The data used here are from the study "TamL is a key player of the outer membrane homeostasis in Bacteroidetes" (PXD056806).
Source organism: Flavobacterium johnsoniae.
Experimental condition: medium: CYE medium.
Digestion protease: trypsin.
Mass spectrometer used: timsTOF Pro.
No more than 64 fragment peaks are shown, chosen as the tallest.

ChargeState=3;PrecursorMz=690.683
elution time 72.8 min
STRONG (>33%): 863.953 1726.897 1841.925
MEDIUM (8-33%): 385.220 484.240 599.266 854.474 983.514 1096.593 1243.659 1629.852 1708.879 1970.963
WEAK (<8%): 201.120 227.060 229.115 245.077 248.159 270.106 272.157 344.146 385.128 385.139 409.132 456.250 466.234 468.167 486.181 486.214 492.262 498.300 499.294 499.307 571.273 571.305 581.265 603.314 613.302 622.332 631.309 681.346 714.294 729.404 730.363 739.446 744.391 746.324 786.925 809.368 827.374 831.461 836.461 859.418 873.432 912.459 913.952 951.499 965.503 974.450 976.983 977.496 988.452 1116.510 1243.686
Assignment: VEDPGDTLFLEDQLIHTK
Estimated confidence: secure, 99%
Next best: none found
Molecular formula: C92H144N22O32; Monoisotopic mass: 2069.0317 Da; Bond coverage: 15 of 17; Source protein: DNA-directed RNA polymerase subunit beta' (rpoC, A5FIJ4); Protein positions: 1272-1289; Measured neutral mass: 2069.027 Da
Ions assigned:
201.120: a2
229.115: b2
245.077: int. ED
248.159: y2
270.106: int. DPG
344.146: b3
385.220: y3
484.240: int. PGDTL
492.262: y8(2+)
498.300: y4
622.332: y10(2+)
631.309: int. PGDTLF
714.294: b7
729.404: y12(2+)
739.446: y6
786.925: y13(2+)
809.368: b8-18
827.374: b8
836.461: y7-18
854.474: y7
863.953: y15(2+)
912.459: y16-18(2+)
965.503: y8-18
974.450: b9
976.983: y17-18(2+)
983.514: y8
1096.593: y9
1243.659: y10
1629.852: y14
1708.879: y15-18
1726.897: y15
1841.925: y16
1970.963: y17